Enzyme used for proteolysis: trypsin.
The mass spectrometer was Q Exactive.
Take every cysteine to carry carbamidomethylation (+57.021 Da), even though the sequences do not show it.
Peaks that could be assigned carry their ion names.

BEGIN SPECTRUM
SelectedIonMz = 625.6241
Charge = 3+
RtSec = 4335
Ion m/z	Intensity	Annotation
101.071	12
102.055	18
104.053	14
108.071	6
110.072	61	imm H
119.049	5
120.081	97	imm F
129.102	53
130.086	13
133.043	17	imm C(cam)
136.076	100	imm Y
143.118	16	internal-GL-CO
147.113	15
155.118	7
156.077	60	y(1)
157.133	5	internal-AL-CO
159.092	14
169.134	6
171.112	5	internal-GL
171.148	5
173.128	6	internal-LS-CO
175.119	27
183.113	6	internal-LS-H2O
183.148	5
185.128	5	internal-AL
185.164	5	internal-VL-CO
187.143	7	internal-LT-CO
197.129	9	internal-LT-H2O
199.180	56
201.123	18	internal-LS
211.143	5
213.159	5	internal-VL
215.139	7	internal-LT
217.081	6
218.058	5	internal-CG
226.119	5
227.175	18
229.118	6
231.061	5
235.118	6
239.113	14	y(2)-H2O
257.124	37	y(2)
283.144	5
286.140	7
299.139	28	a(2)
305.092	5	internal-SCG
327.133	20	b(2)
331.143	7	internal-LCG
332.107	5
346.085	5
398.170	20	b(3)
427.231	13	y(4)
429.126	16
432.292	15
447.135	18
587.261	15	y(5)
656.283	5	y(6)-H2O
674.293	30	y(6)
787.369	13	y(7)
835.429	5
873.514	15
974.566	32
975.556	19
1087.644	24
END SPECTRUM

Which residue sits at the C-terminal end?
Histidine [H].

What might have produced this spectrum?
YYALCGFGGVLSCGLTH
ID confidence: firm

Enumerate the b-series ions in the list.
b2 and b3.